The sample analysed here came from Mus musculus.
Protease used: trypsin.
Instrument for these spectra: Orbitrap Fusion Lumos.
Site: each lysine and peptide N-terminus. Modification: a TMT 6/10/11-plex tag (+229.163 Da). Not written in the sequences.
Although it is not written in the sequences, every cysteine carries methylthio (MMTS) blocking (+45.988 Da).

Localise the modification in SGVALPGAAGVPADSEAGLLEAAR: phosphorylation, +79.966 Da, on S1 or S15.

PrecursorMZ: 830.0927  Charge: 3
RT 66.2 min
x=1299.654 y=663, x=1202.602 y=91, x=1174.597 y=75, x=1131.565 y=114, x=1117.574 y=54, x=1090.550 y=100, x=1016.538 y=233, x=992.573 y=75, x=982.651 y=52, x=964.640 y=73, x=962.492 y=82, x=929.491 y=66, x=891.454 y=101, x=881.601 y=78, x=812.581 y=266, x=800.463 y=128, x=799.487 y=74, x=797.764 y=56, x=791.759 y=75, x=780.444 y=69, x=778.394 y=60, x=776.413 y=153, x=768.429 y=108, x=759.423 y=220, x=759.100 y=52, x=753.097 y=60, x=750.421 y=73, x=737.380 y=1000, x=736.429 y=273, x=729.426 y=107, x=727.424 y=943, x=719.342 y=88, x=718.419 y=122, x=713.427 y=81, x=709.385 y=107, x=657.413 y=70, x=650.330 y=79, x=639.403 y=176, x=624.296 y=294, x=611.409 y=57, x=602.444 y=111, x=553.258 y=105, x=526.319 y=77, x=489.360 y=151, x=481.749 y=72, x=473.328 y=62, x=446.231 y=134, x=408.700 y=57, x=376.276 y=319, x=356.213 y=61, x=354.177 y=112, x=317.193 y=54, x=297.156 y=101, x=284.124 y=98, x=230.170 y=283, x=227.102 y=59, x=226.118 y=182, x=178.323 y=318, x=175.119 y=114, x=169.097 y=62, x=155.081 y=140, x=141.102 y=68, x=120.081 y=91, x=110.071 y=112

Answer: S1 (S(+79.97)GVALPGAAGVPADSEAGLLEAAR). The signal assigned to b4 at 624.296, b5 at 737.380 and y13 at 1299.654 is compatible with S1 and not with S15.

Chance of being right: 99%
Matched peaks: y1 at 175.119, y3 at 317.193, y4 at 446.231, y7 at 729.426, y8 at 800.463, y10 at 1016.538, y11 at 1131.565, y12 at 1202.602, y13 at 1299.654, y13 2+ at 650.330, b3 at 553.258, b4 at 624.296, b5 at 737.380, b7 at 891.454, b8 at 962.492, b10 at 1090.550, b2-H3PO4 at 356.213, b4-H3PO4 at 526.319, b5-H3PO4 at 639.403, b10-H3PO4 at 992.573, a5 at 709.385, internal-PA-CO at 141.102, internal-PG at 155.081, internal-PA at 169.097, internal-PGA at 226.118, internal-PAD at 284.124, internal-PGAA at 297.156, internal-PGAAG at 354.177, whole tag at 230.170